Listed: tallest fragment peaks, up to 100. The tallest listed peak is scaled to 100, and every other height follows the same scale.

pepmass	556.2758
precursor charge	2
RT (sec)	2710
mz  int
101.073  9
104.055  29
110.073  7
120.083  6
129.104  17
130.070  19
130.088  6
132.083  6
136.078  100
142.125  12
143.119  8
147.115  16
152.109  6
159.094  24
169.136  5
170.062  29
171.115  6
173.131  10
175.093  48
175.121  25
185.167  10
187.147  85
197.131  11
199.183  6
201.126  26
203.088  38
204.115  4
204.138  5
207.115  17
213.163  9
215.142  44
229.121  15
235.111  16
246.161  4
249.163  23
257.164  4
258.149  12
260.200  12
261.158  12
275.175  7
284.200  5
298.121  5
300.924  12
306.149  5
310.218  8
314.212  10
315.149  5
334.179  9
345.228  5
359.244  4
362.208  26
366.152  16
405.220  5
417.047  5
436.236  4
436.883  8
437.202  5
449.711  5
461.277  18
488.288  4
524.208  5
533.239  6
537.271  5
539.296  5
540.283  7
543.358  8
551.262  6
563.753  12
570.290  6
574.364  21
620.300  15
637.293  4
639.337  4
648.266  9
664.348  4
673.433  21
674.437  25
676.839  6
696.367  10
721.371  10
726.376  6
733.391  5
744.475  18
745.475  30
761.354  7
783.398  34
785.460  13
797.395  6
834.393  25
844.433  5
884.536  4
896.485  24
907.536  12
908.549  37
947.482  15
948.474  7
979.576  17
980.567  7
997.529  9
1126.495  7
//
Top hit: WQM[Oxidation]LFDQK (highly likely)
Modifications: oxidation on M3
Monoisotopic mass: 1110.5168 Da
Mass error: +18.2 ppm
Matched intensity: 11%
Bond coverage: 4 of 7
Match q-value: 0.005
Marked peaks:
101.07	Imm-Q
104.06	Imm-M
120.08	Imm-F
129.10	y1-H2O
130.09	y1-NH3
147.12	y1
159.09	Imm-W
257.16	y2-H2O
258.15	y2-NH3
275.18	y2
298.12	b2-NH3
315.15	b2
537.27	y4
797.40	y6
Likely interfering peptide: TLVLIGNGHIDENDR, 3+, precursor 555.96. Ions: y1 175.12, b2 215.14, b3 314.21, y4 533.24, y5 648.27, y6 761.35, y10 1126.50

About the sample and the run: Conditions of this sample: material: bacterial cells; medium: meat simulation medium; time: exponential growth phase. Digest: trypsin. Tandem mass spectra were obtained on Q Exactive HF-X by means of HCD fragmentation.